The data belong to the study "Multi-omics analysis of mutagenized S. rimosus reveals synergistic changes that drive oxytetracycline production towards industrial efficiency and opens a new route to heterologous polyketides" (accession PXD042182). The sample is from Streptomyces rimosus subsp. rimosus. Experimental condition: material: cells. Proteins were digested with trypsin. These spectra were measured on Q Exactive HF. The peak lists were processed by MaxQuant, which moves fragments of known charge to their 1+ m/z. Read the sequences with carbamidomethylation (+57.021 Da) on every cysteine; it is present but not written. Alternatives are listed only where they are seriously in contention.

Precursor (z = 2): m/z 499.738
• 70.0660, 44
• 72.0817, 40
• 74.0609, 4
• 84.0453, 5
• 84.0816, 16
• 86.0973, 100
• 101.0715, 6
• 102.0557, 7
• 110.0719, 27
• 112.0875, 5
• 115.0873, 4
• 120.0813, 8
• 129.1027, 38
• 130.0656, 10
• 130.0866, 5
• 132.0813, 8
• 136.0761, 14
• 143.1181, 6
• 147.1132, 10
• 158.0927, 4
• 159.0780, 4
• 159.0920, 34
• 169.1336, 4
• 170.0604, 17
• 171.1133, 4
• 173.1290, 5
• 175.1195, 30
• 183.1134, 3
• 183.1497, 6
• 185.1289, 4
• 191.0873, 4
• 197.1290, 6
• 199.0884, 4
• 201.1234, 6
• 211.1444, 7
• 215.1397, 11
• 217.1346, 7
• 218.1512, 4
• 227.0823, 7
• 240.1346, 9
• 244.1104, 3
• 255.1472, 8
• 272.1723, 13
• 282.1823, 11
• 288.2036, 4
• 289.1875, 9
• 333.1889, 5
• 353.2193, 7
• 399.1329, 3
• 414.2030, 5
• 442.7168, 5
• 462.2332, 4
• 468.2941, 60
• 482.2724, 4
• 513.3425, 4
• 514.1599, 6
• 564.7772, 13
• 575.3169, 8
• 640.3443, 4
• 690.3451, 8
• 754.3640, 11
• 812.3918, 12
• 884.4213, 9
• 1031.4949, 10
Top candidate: WGDGDPVPR
Conf.: near certain, 99%
PTMs: none; Theoretical neutral mass: 997.4617 Da; Species: Streptomyces rimosus; Precursor neutral mass: 997.461 Da
Peak assignments:
468.29,y4
70.07,imm(P)
72.08,imm(V)
159.09,imm(W)
175.12,y1
272.17,y2
812.39,y8
255.15,y2-NH3
112.09,imm(R-NH3)
640.34,y6
158.09,y1-NH3
244.11,b2